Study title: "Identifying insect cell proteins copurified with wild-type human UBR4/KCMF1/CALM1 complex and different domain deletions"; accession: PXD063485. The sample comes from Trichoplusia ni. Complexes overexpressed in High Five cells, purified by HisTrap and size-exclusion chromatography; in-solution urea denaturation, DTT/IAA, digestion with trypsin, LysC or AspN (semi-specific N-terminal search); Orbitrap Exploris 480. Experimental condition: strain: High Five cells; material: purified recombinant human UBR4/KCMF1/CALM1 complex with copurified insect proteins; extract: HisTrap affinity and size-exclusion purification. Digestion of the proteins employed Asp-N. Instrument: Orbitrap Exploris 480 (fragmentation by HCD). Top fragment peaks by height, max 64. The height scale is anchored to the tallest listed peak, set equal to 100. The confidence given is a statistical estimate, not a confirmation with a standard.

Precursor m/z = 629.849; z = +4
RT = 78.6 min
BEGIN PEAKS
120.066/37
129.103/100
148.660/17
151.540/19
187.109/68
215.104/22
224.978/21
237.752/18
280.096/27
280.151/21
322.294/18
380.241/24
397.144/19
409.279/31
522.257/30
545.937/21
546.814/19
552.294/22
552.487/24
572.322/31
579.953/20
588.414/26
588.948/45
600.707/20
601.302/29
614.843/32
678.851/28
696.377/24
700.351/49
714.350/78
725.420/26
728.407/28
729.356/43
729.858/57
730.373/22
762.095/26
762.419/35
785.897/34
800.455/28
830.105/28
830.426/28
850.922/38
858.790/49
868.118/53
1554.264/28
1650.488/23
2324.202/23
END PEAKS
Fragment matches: 120.066 is y1+; 588.414 is y5+; 409.279 is y7++; 215.104 is b2+; 729.356 is b12++; 785.897 is b13++; 762.095 is b19+++; 187.109 is a2+; 729.858 is b12++ M+1
Proposed peptides:
1. DVEHKYARITEDLETKVKKLT (confidence 90%)
Chemical formula: C111H186N30O36
Bond coverage: 7 of 20
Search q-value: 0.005
Protein match: Transforming acidic coiled-coil-containing protein 2-like (LOC113498922, A0A7E5W2Z2)
Taxon: Trichoplusia ni
Neutral mass: 2515.367 Da
Residues the ladder does not order: D1-V2, E3-D12, T15-K16, V17-K19